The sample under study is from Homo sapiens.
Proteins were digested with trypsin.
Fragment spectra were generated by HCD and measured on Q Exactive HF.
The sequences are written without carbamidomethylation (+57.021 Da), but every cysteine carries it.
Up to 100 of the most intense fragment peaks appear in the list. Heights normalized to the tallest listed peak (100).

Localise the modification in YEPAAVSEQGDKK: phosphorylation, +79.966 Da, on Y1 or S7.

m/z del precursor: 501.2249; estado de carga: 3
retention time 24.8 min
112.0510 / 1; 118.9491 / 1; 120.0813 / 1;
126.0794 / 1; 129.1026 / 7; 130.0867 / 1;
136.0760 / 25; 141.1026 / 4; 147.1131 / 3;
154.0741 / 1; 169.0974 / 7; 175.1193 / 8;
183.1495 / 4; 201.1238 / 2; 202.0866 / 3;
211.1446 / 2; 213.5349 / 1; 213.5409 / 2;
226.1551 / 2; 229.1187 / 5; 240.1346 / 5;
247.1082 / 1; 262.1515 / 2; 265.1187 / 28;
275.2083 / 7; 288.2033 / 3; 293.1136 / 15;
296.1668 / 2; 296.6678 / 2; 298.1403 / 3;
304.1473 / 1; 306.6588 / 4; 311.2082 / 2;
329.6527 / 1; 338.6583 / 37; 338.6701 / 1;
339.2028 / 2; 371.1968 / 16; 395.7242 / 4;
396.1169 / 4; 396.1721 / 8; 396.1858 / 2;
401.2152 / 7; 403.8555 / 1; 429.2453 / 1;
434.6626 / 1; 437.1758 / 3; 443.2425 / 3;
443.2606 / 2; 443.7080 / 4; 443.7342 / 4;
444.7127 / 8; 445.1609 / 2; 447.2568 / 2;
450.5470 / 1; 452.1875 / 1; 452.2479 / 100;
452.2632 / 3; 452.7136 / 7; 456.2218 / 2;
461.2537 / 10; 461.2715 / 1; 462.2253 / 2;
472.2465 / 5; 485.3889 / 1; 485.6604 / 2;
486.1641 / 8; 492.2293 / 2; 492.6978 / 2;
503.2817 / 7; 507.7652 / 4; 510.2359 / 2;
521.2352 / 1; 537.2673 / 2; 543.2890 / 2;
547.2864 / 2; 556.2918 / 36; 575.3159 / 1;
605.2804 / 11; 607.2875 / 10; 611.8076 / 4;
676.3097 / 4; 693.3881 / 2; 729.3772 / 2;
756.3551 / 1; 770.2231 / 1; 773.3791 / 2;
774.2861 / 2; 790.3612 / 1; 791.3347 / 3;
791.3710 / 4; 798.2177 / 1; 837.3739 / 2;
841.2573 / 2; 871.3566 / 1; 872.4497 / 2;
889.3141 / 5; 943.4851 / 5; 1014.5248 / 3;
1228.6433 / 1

b2 at 293.1136, y9^2 at 521.2352 and y11^2 at 605.2804 can be matched with the modification on S7, but not with it on Y1. The residue carrying it is S7: YEPAAVS[+79.9663]EQGDKK.

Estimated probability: 99%
Fragment annotation:
147.1131 y1
275.2083 y2
447.2568 y4
575.3159 y5
871.3566 y7
521.2352 y9^2
605.2804 y11^2
403.8555 y11^3
293.1136 b2
129.1026 y1-18
130.0867 y1-17
429.2453 y4-18
773.3791 y7-98
872.4497 y8-98
943.4851 y9-98
472.2465 y9-98^2
1014.5248 y10-98
507.7652 y10-98^2
556.2918 y11-98^2
265.1187 a2
240.1346 internal PAA
298.1403 internal EPA
339.2028 internal PAAV
396.1169 internal VS[+79.9663]E
136.0760 immonium Y